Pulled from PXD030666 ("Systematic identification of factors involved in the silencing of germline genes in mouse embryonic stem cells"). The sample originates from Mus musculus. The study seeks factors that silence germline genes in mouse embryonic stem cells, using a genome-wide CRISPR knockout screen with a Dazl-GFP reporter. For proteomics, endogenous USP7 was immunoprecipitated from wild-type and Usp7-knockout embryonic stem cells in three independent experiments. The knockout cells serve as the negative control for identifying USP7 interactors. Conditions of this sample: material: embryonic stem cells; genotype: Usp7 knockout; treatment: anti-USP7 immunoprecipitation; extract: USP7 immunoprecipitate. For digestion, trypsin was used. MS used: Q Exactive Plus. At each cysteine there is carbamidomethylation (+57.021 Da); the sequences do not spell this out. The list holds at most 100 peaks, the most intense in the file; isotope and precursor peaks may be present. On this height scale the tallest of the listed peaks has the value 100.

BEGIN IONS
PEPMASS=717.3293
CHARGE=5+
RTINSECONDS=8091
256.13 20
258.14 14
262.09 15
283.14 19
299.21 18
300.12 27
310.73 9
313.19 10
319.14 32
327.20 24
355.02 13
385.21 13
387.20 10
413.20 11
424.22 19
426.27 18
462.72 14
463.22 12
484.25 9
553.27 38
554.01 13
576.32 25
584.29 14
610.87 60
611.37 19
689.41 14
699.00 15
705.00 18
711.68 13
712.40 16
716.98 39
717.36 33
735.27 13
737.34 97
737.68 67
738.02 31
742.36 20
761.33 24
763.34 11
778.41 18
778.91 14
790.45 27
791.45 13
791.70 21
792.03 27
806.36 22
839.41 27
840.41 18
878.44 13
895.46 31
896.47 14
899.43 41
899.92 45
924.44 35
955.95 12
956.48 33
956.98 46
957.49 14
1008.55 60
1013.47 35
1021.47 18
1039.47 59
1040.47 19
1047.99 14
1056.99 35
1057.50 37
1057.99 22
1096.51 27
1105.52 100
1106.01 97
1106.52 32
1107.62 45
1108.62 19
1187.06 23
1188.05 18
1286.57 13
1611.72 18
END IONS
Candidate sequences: {"SVSLTCMINGFYPSDISVEWEKN(deam)GKAEDNYK": 0.90}
Elemental formula: C157H236N38O54S2
Calculated mass: 3581.6331 Da
Error: -6.4 ppm
Cleavages seen: 11 of 30
Order taken from the database: S1-F11, S17-V18, E19-E21, G24-D28, N29-K31
Peak annotations: 256.13 is b3-H2O, 258.14 is internal-EK, 262.09 is internal-TC, 300.12 is internal-PSD, 319.14 is internal-NGF, 413.20 is internal-PSDI, 424.22 is y3, 462.72 is y8++, 463.22 is y8++ 13C, 584.29 is y10++, 705.00 is y18+++, 737.34 is y19+++, 737.68 is y19+++ 13C, 738.02 is y19+++ 13C2, 761.33 is b7-H2O, 791.70 is y20+++, 792.03 is y20+++ 13C, 806.36 is y13++, 899.43 is y15++, 899.92 is y15++ 13C, 924.44 is y8, 955.95 is y16++, 1013.47 is y17++, 1021.47 is y9-H2O, 1039.47 is y9, 1040.47 is y9 13C, 1047.99 is y18-H2O++, 1056.99 is y18++, 1057.50 is y18++ 13C, 1096.51 is y19-H2O++, 1105.52 is y19++, 1187.06 is y20++, 1611.72 is y13